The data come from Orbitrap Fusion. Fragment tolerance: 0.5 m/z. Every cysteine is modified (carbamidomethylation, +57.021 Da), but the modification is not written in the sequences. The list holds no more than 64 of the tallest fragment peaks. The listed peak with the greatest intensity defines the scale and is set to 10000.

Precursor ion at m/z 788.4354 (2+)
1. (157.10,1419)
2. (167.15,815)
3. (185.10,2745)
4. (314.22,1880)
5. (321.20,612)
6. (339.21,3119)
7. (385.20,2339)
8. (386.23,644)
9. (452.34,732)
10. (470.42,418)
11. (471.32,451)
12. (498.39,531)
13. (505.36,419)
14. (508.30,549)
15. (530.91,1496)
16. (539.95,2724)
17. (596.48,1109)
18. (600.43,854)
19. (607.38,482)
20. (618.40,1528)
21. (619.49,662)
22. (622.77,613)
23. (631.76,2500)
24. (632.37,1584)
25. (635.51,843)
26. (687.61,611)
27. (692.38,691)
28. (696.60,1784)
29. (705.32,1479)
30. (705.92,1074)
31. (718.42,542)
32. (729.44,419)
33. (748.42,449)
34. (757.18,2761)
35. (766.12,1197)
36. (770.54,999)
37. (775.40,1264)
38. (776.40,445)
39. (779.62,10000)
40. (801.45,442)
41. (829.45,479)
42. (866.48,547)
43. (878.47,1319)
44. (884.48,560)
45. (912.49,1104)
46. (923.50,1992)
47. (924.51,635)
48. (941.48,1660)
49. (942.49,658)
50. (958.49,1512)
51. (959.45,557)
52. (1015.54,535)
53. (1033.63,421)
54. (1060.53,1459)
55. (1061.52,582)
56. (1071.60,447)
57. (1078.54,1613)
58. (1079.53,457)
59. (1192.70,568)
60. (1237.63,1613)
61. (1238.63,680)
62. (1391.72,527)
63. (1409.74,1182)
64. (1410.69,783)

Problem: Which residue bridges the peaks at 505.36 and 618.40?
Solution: The gap equals 113.04 and corresponds to leucine or isoleucine (L/I), which has a residue mass of 113.08.

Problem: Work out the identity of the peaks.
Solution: {"157.10": "a2", "167.15": "b2-H2O", "185.10": "y1 or b2", "314.22": "b3", "321.20": "y3-H2O", "339.21": "y3", "385.20": "b4", "386.23": "b4 isotope", "470.42": "a5", "471.32": "y8^2", "498.39": "b5", "505.36": "y4", "530.91": "y9-H2O^2", "539.95": "y9^2", "596.48": "y10^2", "600.43": "y5-H2O", "607.38": "a6", "618.40": "y5", "619.49": "y5 isotope", "631.76": "y11^2", "635.51": "b6", "692.38": "b7", "696.60": "y12^2 or b13^2", "729.44": "y6-H2O", "779.62": "p-H2O^2", "801.45": "a8", "829.45": "b8", "866.48": "y7-H2O", "884.48": "y7", "923.50": "y8-H2O", "941.48": "y8", "942.49": "y8 isotope", "958.49": "b9", "959.45": "b9 isotope", "1060.53": "y9-H2O", "1071.60": "b10", "1078.54": "y9", "1079.53": "y9 isotope", "1237.63": "b11", "1238.63": "b11 isotope"}

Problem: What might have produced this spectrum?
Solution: AIEALHGHELR[Label:13C(6)15N(4)]PGR[Label:13C(6)15N(4)] - 99%

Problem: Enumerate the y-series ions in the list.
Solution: y3, y4, y5, y7, y8, y9, y10 and y11.

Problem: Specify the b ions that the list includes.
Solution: b3, b4, b5, b6, b7, b8, b9, b10 and b11.